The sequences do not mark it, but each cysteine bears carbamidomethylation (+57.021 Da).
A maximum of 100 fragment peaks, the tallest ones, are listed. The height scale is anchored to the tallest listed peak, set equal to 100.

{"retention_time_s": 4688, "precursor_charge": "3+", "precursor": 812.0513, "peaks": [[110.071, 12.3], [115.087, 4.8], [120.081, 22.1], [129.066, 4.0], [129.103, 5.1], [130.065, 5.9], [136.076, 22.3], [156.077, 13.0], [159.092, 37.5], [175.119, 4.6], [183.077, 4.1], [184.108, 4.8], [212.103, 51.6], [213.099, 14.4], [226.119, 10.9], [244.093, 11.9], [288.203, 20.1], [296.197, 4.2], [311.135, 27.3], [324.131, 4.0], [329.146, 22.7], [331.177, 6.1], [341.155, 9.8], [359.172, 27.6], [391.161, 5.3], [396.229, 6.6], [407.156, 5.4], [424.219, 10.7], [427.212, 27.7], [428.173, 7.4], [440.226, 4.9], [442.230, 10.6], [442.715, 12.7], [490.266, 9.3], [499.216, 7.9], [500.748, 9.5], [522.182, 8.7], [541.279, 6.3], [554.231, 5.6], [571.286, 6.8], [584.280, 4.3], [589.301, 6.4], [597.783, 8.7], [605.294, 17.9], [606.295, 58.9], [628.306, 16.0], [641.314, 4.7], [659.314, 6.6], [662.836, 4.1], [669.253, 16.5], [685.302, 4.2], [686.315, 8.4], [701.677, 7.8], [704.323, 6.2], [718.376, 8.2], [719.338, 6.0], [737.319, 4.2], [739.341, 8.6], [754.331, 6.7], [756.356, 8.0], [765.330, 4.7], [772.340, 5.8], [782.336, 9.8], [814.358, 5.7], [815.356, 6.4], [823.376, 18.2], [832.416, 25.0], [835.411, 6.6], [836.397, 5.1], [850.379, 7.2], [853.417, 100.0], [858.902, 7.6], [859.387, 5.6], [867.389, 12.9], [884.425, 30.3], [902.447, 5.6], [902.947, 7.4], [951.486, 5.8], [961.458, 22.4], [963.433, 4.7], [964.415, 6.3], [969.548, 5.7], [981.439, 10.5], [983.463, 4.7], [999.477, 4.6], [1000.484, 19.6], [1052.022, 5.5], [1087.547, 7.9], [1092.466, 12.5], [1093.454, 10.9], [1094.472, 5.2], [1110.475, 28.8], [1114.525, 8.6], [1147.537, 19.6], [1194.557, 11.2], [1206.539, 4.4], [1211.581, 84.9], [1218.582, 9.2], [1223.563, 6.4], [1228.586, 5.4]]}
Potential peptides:
1. EAQIFDYNEIPNFPQSTVQGH 99%
PTMs: none | Molecular formula: C109H156N28O36 | Mass error: +3.4 ppm | Cleavages seen: 17 of 20 | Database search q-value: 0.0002
Ions assigned:
156.077 → y_1
213.099 → y_2
341.155 → y_3
440.226 → y_4
541.279 → y_5
628.306 → y_6
853.417 → y_8
427.212 → y_8^2+
1000.484 → y_9
500.748 → y_9^2+
1114.525 → y_10
1211.581 → y_11
606.295 → y_11^2+
662.836 → y_12^2+
329.146 → b_3
442.230 → b_4
589.301 → b_5
704.323 → b_6
867.389 → b_7
981.439 → b_8
1110.475 → b_9
1223.563 → b_10
324.131 → y_3-NH3
212.103 → y_4-NH3^2+
739.341 → y_7-NH3
835.411 → y_8-H2O
836.397 → y_8-NH3
983.463 → y_9-NH3
1194.557 → y_11-NH3
597.783 → y_11-NH3^2+
183.077 → b_2-H2O
311.135 → b_3-H2O
424.219 → b_4-H2O
571.286 → b_5-H2O
686.315 → b_6-H2O
1092.466 → b_9-H2O
1093.454 → b_9-NH3
1206.539 → b_10-NH3
226.119 → int(PQ)
244.093 → int(NE)
359.172 → int(PNF)
407.156 → int(YNE)
522.182 → int(DYNE)
584.280 → int(PNFPQ)
110.071 → immonium H
120.081 → immonium F
136.076 → immonium Y

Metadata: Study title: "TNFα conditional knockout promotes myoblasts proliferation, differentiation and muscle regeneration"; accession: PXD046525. The sample was sourced from Mus musculus. Digest: trypsin. Instrument: Orbitrap Exploris 480 (fragmentation by HCD).